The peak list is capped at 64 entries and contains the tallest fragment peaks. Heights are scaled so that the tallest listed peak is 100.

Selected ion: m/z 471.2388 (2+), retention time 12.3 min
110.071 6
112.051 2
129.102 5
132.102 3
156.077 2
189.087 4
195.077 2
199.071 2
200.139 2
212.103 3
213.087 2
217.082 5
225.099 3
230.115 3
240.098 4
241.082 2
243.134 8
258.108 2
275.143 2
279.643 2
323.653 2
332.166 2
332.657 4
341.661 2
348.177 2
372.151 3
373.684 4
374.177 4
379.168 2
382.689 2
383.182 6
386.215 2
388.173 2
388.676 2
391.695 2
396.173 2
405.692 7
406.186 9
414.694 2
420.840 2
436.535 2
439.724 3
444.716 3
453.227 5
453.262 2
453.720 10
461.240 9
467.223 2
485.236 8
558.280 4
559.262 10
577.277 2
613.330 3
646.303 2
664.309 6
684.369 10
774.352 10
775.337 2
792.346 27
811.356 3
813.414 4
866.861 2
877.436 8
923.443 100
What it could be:
1) QEAKHSEL (0.99)
Mods: none; Chemical formula: C39H64N12O15; Share of listed intensity explained: 21%; Cleavages seen: 6 of 7; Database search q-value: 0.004; Protein match: Protein UXT (UXT, Q9UBK9); Protein positions: 60-67; Taxon: Homo sapiens; Measured neutral mass: 940.463 Da; Order taken from the database: S6-E7
Peak annotations:
110.071 6 imm H
112.051 2 ?
129.102 5 ?
132.102 3 y1
156.077 2 ?
189.087 4 ?
195.077 2 ?
199.071 2 ?
200.139 2 ?
212.103 3 ?
213.087 2 ?
217.082 5 ?
225.099 3 ?
230.115 3 a2
240.098 4 b2-H2O
241.082 2 b2-NH3
243.134 8 y2-H2O
258.108 2 b2
275.143 2 ?
279.643 2 ?
323.653 2 ?
332.166 2 b6-H2O++
332.657 4 b6-NH3++
341.661 2 ?
348.177 2 y3
372.151 3 ?
373.684 4 ?
374.177 4 ?
379.168 2 ?
382.689 2 ?
383.182 6 ?
386.215 2 ?
388.173 2 ?
388.676 2 ?
391.695 2 ?
396.173 2 ?
405.692 7 b7++
406.186 9 ?
414.694 2 ?
420.840 2 ?
436.535 2 ?
439.724 3 ?
444.716 3 ?
453.227 5 ?
453.262 2 ?
453.720 10 ?
461.240 9 ?
467.223 2 y4-H2O
485.236 8 y4
558.280 4 ?
559.262 10 ?
577.277 2 b5-NH3
613.330 3 y5
646.303 2 ?
664.309 6 b6-NH3
684.369 10 y6
774.352 10 ?
775.337 2 ?
792.346 27 ?
811.356 3 ?
813.414 4 y7
866.861 2 ?
877.436 8 ?
923.443 100 ?

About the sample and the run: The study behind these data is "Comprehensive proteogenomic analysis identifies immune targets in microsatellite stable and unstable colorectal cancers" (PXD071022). Organism: Homo sapiens. Sample conditions: material: primary tumor tissue (colon); clinical group: colorectal adenocarcinoma; extract: HLA class I peptides (W6/32 immunoprecipitation). The peptides were not produced by a protease digestion step. The measurements were made on Orbitrap Ascend.